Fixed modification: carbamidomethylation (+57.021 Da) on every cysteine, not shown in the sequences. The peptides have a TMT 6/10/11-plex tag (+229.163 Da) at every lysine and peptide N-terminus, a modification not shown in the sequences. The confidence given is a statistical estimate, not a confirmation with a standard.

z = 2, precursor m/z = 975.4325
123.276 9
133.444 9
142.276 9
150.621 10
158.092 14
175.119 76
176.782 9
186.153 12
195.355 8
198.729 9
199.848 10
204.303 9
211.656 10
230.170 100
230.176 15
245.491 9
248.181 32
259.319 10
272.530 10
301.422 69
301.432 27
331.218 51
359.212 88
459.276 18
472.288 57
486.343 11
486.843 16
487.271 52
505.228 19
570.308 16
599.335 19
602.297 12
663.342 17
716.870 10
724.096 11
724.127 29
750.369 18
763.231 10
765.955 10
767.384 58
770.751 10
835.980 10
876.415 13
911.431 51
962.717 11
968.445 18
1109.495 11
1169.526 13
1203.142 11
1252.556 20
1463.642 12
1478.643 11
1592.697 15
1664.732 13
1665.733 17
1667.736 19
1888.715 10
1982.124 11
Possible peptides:
1. EQM(+15.99)M(+15.99)NSSMSSGSGSLR | 90%
Modifications: oxidation on M3 and oxidation on M4
Calculated mass: 1948.8492 Da
Precursor mass error: +0.7 ppm
Bond coverage: 7 of 15
Assignments:
| m/z | ion |
|---|---|
| 230.17 | cleaved tag |
| 359.21 | b1 |
| 175.12 | y1 |
| 487.27 | b2 |
| 331.22 | a1 |
| 1252.56 | y13-CH4SO |
| 750.37 | y8 |
| 968.45 | y10 |
| 459.28 | a2 |
| 663.34 | y7 |
| 570.31 | b3-CH4SO |
| 158.09 | y1-NH3 |
| 1169.53 | y12 |

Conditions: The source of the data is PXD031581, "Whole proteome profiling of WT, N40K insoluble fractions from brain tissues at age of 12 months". Species sampled: Mus musculus. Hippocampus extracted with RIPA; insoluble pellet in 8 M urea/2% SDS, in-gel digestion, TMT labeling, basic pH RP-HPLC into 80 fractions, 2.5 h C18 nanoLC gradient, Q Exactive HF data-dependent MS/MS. Sample details: run type: fraction series; material: hippocampus; time: 12 months of age; extract: RIPA-insoluble fraction (8 M urea, 2% SDS); tmt mix: wild type and N40K transgenic; fraction: 25. Proteolysis: trypsin. The measurements used Q Exactive HF as the mass spectrometer and HCD for fragmentation.